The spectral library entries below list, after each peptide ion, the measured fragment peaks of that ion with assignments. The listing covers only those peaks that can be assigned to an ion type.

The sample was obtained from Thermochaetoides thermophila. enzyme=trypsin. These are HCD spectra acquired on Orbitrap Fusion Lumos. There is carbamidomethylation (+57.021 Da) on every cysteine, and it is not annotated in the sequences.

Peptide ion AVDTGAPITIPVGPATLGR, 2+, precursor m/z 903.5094
183.149[5%] <internal-PI-CO>
197.128[2%] <internal-PV>
211.144[3%] <internal-PI>
217.082[3%] <internal-DT>
230.113[4%] <internal-TGA>
256.092[2%] <internal-DTG-H2O>
274.103[2%] <internal-DTG>
286.140[3%] <b_3>
294.181[9%] <internal-PIT-H2O>
312.191[7%] <internal-PIT>
345.140[8%] <internal-DTGA>
425.275[3%] <internal-PITI>
426.198[3%] <b_5-H2O>
444.209[4%] <b_5>
487.251[3%] <a_6>
497.235[6%] <b_6-H2O>
515.246[9%] <b_6>
671.383[7%] <y_7>
808.418[2%] <b_9-H2O>
850.479[2%] <y_9-NH3>
867.503[100%] <y_9>
980.587[10%] <y_10>
1081.635[22%] <y_11>
1194.719[5%] <y_12>
1291.771[97%] <y_13>
1362.804[4%] <y_14>
1419.830[6%] <y_15>
Assignment confidence: 0.99

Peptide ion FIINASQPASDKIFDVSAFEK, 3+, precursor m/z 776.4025
186.087[9%] <internal-NA>
228.133[14%] <internal-IN>
233.164[100%] <a_2>
258.144[8%] <y_2-H2O>
261.159[48%] <b_2>
299.171[9%] <internal-INA>
371.154[6%] <internal-PASD>
423.224[14%] <y_3>
559.323[7%] <b_5>
581.291[13%] <y_5>
680.360[15%] <y_6>
795.382[7%] <y_7>
832.914[10%] <y_15-NH3++>
884.940[23%] <y_16++>
920.455[18%] <y_17++>
942.452[29%] <y_8>
968.963[9%] <y_18-NH3++>
977.479[32%] <y_18++>
1034.024[33%] <y_19++>
1055.549[14%] <y_9>
1385.690[13%] <y_12>
1553.783[60%] <y_14>
Assignment confidence: 0.99